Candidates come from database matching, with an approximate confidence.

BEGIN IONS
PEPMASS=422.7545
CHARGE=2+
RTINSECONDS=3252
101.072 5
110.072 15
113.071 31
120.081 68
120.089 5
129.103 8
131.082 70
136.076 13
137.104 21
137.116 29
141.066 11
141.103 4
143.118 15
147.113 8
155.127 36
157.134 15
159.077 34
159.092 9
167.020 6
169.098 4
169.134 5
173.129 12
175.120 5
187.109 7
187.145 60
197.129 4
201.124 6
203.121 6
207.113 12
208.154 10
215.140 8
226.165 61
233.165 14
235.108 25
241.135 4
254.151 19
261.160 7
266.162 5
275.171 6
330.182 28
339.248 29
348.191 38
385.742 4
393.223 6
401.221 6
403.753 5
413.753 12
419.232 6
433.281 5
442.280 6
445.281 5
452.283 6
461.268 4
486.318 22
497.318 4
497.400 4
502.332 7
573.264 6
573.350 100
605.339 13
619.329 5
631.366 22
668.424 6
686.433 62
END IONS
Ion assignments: 155.127: y1 +K(+8.01) | 226.165: y2 +A | 339.248: y3 +I | 486.318: y4 +F | 573.350: y5 +S | 686.433: y6 +L | 159.077: b2 +GT | 137.116: y1-H2O | 208.154: y2-H2O | 668.424: y6-H2O | 141.066: b2-H2O | 254.151: b3-H2O | 131.082: a2 | 413.753: parent-H2O++ | 173.129: LS-CO internal | 187.145: TL-CO internal | 197.129: TL-H2O internal | 201.124: LS internal | 207.113: SF-CO internal | 215.140: TL internal | 233.165: FI-CO internal | 235.108: SF internal | 261.160: FI internal | 330.182: LSF-H2O internal | 348.191: LSF internal | 419.232: SFIA internal | 120.081: F immonium
Assignment: GTLSFIAK(+8.01)
Estimated probability: 99%
Molecular formula: C33[13C]6H65N7[15N]2O11; Calculated monoisotopic mass: 843.4946 Da; Cleavages seen: 6 of 7; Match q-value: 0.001; Source protein: AP-3 complex subunit delta-1 (AP3D1, O14617); Taxon: Homo sapiens

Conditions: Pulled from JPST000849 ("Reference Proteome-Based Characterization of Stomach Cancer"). Sample source (organism): Homo sapiens. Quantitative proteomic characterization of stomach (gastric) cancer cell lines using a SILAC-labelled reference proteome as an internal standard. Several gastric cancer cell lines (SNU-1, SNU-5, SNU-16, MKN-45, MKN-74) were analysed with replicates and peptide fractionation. The sample: strain: SNU-1; material: cells; health: stomach cancer; fraction: fraction 7. Enzymatic digestion was performed using trypsin. Acquisition: HCD on Q Exactive.